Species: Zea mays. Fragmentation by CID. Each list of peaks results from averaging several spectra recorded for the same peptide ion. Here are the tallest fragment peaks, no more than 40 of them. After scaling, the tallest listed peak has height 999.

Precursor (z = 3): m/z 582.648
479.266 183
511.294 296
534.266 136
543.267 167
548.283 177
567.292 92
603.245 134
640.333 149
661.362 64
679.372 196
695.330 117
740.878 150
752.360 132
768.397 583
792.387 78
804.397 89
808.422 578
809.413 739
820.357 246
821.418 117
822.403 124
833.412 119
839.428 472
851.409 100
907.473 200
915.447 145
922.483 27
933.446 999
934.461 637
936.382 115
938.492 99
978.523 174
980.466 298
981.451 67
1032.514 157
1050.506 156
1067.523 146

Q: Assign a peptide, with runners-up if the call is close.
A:
  KHNVSIEVAQENIHK (almost certain, 99%)

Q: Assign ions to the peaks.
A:
479.266,b4
511.294,y4
534.266,y9^2
548.283,b5-H2O
640.333,y5
661.362,b6-H2O
679.372,b6
740.878,y13^2
768.397,y6
808.422,b7
809.413,y14^2
821.418,y7-H2O
822.403,y7-NH3
839.428,y7
907.473,b8
938.492,y8
978.523,b9
1050.506,y9-NH3
1067.523,y9